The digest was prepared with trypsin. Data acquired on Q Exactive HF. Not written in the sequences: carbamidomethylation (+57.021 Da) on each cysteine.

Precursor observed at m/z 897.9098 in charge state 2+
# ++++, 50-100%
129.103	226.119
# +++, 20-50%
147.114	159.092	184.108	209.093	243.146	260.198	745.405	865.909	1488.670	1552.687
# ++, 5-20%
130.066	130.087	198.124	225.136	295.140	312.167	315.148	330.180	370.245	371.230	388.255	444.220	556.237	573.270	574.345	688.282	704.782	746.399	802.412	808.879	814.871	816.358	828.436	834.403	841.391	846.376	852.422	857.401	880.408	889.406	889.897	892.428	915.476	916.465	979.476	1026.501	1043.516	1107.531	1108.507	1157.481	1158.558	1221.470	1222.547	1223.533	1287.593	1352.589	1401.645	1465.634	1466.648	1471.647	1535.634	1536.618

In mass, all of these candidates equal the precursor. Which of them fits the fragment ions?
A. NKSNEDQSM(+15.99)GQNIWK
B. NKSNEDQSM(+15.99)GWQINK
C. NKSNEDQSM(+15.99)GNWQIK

C, namely NKSNEDQSM(+15.99)GNWQIK. In terms of matched b and y ions, the counts are 14 for A, 14 for B and 19 for C.

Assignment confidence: 99%
Ion assignments: y1-H2O (129.103) | y1-NH3 (130.087) | y1 (147.114) | imm(W) (159.092) | b2-H2O (225.136) | b2-NH3 (226.119) | b2 (243.146) | y2 (260.198) | b3-H2O (312.167) | internal-WQ (315.148) | b3 (330.180) | y3-H2O (370.245) | y3-NH3 (371.230) | y3 (388.255) | b4 (444.220) | b5-NH3 (556.237) | b5 (573.270) | y4 (574.345) | b6 (688.282) | y6 (745.405) | b7 (816.358) | y7-CH4SO (828.436) | prec-CH4SO++ (865.909) | prec-NH3++ (889.406) | y7 (892.428) | y8-CH4SO (915.476) | y8 (979.476) | y9 (1107.531) | b11-CH4SO (1157.481) | y10-CH4SO (1158.558) | b11 (1221.470) | y10 (1222.547) | y12-CH4SO (1401.645) | y12 (1465.634) | y12 iso1 (1466.648) | y13-CH4SO (1488.670) | b13 (1535.634) | y13 (1552.687)